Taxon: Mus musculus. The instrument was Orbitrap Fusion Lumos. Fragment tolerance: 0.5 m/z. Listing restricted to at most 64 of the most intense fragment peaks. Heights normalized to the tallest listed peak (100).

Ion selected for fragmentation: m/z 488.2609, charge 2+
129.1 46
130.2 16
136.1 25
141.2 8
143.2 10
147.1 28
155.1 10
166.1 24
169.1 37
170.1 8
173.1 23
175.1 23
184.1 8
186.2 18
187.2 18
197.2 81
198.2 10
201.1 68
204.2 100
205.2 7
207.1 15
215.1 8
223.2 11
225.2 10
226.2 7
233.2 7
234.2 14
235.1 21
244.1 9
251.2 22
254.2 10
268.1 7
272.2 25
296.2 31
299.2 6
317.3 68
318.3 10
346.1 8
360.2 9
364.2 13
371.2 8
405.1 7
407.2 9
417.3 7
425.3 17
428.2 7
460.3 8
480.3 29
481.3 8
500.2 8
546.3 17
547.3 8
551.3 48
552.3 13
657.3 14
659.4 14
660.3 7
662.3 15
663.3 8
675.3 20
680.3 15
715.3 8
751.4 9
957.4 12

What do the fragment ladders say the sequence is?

Charge 2+ and m/z 488.2609 put the neutral mass of the precursor at 974.507 Da.

y series, reading in from the C-terminus, initial value water plus a proton (19.018):
y1 147.1: +128.1 = K/Q
y2 204.2: +57.1 = G
y3 317.3: +113.1 = L/I
y4 480.3: +163.0 = Y
y5 551.3: +71.0 = A
y6 680.3: +129.0 = E
y7 751.4: +71.1 = A
Final y -> MH+: 224.1 = possibly H + S

b series, N-terminal end first, starting from the mass of a proton (1.007):
b2 225.2: +224.2 = possibly H + S
b3 296.2: +71.0 = A
b4 425.3: +129.1 = E
b(n) 659.4: +234.1 = an open gap
MH+ less water exceeds the last b ion by 298.1, corresponding to an open gap

Putting the steps together: [gap 224.2]AEAYLG(K/Q). This is not a full sequence. I and L are not distinguished.

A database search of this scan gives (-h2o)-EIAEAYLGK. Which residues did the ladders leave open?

Gap 224.2 -> (-h2o)-EI (224.116)
The peptide's calculated mass is 974.507 Da.

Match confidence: 99%
Interpreted peaks: 129.1 y1-18, 136.1 imm(Y), 147.1 y1, 186.2 y2-18, 197.2 a2, 204.2 y2, 207.1 b2-18, 225.2 b2, 268.1 a3, 296.2 b3, 299.2 y3-18, 317.3 y3, 407.2 b4-18, 425.3 b4, 480.3 y4, 481.3 y4 isotope, 551.3 y5, 552.3 y5 isotope, 659.4 b6, 660.3 b6 isotope, 680.3 y6, 751.4 y7